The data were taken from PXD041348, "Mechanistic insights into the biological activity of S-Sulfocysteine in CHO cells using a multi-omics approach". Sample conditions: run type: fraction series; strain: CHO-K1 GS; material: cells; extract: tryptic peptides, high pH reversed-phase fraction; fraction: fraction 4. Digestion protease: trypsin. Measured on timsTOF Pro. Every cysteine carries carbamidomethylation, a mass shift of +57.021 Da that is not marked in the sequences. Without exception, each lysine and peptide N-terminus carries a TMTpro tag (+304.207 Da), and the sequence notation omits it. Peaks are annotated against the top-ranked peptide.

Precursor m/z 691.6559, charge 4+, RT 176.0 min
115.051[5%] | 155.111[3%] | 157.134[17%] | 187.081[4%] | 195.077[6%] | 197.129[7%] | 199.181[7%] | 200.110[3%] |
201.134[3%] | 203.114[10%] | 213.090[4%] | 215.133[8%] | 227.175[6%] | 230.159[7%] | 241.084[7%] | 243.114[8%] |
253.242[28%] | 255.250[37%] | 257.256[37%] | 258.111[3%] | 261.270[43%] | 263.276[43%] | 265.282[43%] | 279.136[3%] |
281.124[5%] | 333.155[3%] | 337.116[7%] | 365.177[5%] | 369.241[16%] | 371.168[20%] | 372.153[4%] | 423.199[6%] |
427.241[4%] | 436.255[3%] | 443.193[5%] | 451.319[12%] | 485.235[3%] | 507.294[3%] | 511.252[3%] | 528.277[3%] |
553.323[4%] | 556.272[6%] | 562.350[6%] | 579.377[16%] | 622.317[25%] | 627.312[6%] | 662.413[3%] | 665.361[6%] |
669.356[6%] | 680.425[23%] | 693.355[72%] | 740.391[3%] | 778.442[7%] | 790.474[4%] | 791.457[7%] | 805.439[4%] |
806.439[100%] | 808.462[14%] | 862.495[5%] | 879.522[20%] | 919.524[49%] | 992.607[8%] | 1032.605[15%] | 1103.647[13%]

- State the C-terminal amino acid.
  Lysine (K).

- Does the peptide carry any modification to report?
  The answer is no.

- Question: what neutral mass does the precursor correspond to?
  The m/z less the proton mass (1.00728), all multiplied by 4, is 2762.594 Da.

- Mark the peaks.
  y1 +K at 451.32 | y2 +Q at 579.38 | y3 +T at 680.43 | y5 +AQ at 879.52 | y6 +L at 992.61 | b1 +M at 436.26 | b2 +A at 507.29 | b3 +D at 622.32 | b4 +A at 693.36 | b5 +I at 806.44 | b6 +I at 919.52 | b7 +L at 1032.61 | b8 +A at 1103.65 | y2-NH3 at 562.35 | y3-H2O at 662.41 | y4-H2O at 790.47 | y4-NH3 at 791.46 | y5-NH3 at 862.50 | a4 at 665.36 | a5 at 778.44 | internal-GG at 115.05 | internal-II-CO at 199.18 | internal-II at 227.18 | internal-GGQE at 372.15

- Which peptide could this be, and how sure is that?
  MADAIILAIAGGQELLAQTQK 0.99